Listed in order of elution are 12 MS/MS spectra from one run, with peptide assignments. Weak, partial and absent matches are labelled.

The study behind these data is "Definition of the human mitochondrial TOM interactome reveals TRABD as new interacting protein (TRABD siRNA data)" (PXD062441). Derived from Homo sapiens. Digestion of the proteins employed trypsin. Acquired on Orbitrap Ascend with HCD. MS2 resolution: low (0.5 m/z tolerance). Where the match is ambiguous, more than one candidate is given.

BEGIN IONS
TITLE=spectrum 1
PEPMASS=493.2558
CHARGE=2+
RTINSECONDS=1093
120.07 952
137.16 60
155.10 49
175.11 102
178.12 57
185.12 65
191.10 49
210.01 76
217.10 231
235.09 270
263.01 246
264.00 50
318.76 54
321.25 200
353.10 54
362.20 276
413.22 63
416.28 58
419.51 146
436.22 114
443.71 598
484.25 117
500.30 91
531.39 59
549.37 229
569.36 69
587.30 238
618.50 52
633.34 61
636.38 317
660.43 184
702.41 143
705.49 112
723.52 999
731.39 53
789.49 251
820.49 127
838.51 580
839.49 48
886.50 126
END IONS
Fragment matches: y1-H2O 137.16 | y1 155.10 | a2 235.09 | b2 263.01 | y5++ 318.76 | y2 321.25 | y6++ 362.20 | b7++ 416.28 | y3 436.22 | p-H2O++ 484.25 | y4-H2O 531.39 | y4 549.37 | y5-H2O 618.50 | y5 636.38 | y6-H2O 705.49 | y6 723.52 | y7-H2O 820.49 | y7 838.51 | y7 isotope 839.49
Proposed peptide: FDSSLDR[+10.0083]K[+8.0142]
Reliability: very strong
Formula: C29[13C]12H66N6[15N]6O15
Precursor error: -2.5 ppm
Bond coverage: 7 of 7

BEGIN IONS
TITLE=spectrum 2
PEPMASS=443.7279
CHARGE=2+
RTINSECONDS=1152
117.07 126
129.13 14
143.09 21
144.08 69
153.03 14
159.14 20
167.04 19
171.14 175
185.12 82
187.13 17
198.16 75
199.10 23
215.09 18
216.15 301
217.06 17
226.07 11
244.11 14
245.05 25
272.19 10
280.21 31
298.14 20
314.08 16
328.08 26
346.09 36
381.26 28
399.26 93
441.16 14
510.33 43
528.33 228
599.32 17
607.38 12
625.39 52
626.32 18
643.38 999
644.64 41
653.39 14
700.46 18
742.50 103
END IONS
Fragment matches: y1 185.12 | y2-H2O 280.21 | y2 298.14 | y7-H2O++ 399.26 | y4-H2O 510.33 | y4 528.33
Proposed peptide: ASSLDDLR[+10.0083]
Reliability: moderate

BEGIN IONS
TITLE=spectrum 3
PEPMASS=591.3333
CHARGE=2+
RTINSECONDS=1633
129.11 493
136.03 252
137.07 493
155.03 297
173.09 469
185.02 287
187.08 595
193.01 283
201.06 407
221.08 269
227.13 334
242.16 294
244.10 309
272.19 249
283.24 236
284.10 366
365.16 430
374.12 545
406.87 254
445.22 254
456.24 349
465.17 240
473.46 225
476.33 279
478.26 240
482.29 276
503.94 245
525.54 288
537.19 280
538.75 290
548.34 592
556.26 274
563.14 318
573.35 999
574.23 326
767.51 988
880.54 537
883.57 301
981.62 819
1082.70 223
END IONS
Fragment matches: y1-H2O 137.07 | y1 155.03 | a2 173.09 | b2 201.06 | y2 283.24 | b3-H2O 284.10 | y8-H2O++ 482.29 | y4 525.54 | y6 767.51 | y7 880.54 | y8 981.62 | y9 1082.70
Proposed peptide: VTTINQEIQK[+8.0142]
Reliability: very strong
Formula: C44[13C]6H88N12[15N]2O18
Precursor error: -1.9 ppm
Bond coverage: 7 of 9

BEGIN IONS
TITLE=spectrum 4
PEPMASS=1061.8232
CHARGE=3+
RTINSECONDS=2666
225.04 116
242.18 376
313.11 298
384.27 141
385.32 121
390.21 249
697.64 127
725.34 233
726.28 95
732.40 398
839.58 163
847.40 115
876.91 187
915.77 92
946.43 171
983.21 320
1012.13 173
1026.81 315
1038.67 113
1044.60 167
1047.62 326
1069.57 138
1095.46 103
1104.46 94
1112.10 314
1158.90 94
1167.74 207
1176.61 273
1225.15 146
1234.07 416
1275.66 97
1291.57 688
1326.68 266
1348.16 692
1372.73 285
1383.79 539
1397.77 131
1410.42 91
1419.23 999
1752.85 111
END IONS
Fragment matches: b2 242.18 | b3 313.11 | b4 384.27 | y4 390.21 | y8 732.40 | y9 847.40 | b18-NH3++ or b18-H2O++ 946.43 | b19++ 983.21 | y11 1047.62 | b11-H2O 1095.46 | y12 1104.46 | y14 1275.66 | b13 1326.68 | y15 1372.73 | b28++ 1397.77
Proposed peptide: LQAALDDEEAGGRPAM[+57.0215]EPGNGSLDLGGDSAGR
Reliability: very weak
Alternative assignments: LQAALDDEEAGGRPAME[+57.0215]PGNGSLDLGGDSAGR (very weak)
Too few site-determining ions to place the modification firmly.

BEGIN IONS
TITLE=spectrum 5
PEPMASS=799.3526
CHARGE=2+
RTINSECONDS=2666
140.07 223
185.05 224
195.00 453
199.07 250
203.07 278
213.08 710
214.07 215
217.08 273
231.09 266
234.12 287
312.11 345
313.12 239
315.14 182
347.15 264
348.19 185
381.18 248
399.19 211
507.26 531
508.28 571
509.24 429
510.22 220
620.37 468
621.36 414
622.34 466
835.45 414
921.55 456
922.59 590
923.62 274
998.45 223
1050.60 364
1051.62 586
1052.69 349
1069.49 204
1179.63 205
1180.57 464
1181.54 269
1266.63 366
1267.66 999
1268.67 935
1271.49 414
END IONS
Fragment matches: y1 185.05 | y7 835.45 | y8 998.45 | y9 1069.49 | b12 1179.63 | y11 1271.49
Proposed peptide: GGLVSDAYGEDDFSR[+10.0083]
Reliability: strong
Formula: C61[13C]6H98N14[15N]4O27
Precursor error: -1.6 ppm
Bond coverage: 6 of 14

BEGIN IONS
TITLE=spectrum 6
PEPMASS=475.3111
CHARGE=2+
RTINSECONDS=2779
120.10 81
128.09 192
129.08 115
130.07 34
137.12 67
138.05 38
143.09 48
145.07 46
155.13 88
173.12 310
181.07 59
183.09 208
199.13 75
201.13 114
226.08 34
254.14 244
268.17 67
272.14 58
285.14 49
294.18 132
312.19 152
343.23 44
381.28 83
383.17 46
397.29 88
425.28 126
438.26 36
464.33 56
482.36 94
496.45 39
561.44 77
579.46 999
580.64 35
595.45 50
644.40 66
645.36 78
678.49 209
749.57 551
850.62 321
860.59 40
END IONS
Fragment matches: y1-H2O 137.12 | y1 155.13 | a2 173.12 | b2-H2O 183.09 | b2 201.13 | b3-H2O 254.14 | y2 268.17 | b3 272.14 | a4 343.23 | y3 381.28 | y4-H2O 464.33 | y4 482.36 | y5-H2O 561.44 | y5 579.46 | y5 isotope 580.64 | y6 678.49 | y7 749.57 | y8 850.62
Proposed peptide: VTAVPTLLK[+8.0142]
Reliability: very strong
Formula: C38[13C]6H80N8[15N]2O12
Precursor error: -2.4 ppm
Bond coverage: 8 of 8

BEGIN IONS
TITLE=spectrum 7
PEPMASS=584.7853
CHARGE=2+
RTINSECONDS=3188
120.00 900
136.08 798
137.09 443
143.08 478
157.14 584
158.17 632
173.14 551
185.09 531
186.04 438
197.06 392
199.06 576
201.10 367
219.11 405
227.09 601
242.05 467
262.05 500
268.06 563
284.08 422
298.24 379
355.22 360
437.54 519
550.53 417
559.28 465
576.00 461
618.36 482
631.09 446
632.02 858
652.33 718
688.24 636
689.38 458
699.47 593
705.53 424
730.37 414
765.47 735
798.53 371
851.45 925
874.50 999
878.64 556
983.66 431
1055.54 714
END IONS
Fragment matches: immonium F 120.00 | immonium Y 136.08 | a2 143.08 | y1 185.09 | y4 559.28 | p-H2O++ 576.00 | y5 688.24 | y6 851.45 | y8 1055.54
Proposed peptide: LGFYEWTSR[+10.0083]
Reliability: very strong
Formula: C49[13C]6H75N9[15N]4O15
Precursor error: -2.4 ppm
Bond coverage: 5 of 8

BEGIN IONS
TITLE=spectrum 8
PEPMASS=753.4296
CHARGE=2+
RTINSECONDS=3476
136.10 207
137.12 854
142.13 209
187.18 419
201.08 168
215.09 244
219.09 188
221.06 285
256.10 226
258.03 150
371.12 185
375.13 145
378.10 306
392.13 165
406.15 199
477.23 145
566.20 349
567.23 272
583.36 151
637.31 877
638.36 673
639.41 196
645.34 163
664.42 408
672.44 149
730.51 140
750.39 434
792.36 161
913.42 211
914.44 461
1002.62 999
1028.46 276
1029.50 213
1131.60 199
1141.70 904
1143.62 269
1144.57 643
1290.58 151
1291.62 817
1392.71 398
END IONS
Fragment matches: y1-H2O 137.12 | a2 201.08 | y2 256.10 | y3 371.12 | y5 583.36 | b6-H2O 645.34 | y6 730.51 | y10 1141.70
Proposed peptide: DLK[+8.0142]PSNIFLVDTK[+8.0142]
Reliability: strong
Formula: C56[13C]12H112N12[15N]4O21
Precursor error: -1.7 ppm
Bond coverage: 5 of 12

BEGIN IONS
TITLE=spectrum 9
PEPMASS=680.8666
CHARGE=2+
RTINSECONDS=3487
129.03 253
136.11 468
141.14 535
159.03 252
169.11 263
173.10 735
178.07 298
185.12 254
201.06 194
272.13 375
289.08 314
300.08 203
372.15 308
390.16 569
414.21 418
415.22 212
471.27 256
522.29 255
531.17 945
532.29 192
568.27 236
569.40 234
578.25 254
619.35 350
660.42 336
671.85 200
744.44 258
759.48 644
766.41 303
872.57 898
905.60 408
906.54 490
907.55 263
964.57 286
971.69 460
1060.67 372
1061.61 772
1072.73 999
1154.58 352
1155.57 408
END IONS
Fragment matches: y1 185.12 | b2-NH3 272.13 | b2 289.08 | b3-H2O 372.15 | b3 390.16 | b4-H2O 471.27 | y5 660.42 | p-H2O++ 671.85 | y6 759.48 | y7 872.57 | y8 971.69 | y9 1072.73
Proposed peptide: C[+57.0215]QTVIVQSFLR[+10.0083]
Reliability: very strong
Formula: C53[13C]6H99N13[15N]4O17S
Precursor error: -1.6 ppm
Bond coverage: 6 of 10

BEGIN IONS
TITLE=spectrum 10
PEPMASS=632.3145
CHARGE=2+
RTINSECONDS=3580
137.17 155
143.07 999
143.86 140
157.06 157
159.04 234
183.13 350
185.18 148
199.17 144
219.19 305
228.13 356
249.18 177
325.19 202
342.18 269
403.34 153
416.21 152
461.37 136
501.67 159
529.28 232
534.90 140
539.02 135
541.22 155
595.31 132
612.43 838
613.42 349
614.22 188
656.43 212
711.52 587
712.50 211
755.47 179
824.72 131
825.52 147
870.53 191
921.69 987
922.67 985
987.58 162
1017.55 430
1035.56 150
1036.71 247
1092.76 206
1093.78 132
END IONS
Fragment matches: y1 185.18 | a2 219.19 | y5 541.22 | y6 656.43 | y7 755.47 | y8 870.53 | y9 1017.55
Proposed peptide: VFFDVDIGGER[+10.0083]
Reliability: strong
Formula: C51[13C]6H84N10[15N]4O18
Precursor error: -2.1 ppm
Bond coverage: 6 of 10

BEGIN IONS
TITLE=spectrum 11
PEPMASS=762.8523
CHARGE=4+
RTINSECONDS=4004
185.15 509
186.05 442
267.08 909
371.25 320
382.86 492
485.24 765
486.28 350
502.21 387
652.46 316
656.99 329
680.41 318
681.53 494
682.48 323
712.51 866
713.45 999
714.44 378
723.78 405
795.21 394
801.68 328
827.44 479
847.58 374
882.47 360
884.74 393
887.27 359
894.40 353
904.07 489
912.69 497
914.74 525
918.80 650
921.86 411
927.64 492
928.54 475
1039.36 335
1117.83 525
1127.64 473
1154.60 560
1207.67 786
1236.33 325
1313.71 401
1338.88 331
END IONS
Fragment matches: none made
Proposed peptide: no reliable match

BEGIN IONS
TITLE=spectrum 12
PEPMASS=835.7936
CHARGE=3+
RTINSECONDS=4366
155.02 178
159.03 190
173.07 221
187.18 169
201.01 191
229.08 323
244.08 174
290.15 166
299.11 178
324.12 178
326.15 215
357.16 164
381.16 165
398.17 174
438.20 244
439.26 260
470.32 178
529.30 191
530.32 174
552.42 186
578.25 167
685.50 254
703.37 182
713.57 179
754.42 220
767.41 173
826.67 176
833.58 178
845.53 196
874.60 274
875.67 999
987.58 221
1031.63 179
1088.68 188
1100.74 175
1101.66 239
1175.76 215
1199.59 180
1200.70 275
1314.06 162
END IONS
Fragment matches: y1 155.02 | a2 201.01 | b2 229.08 | b3-H2O 324.12 | y3 326.15 | b4-H2O or y8++ 438.20 | y4 439.26 | y5 552.42 | b7-NH3 754.42 | y8 875.67 | b9 987.58 | y10 1088.68 | y11 1175.76 | b11-H2O 1199.59
Proposed peptide: VELNALMTDETISNVPILILGNK[+8.0142]
Reliability: strong
Formula: C104[13C]6H189N25[15N]2O36S
Precursor error: -2.5 ppm
Bond coverage: 9 of 22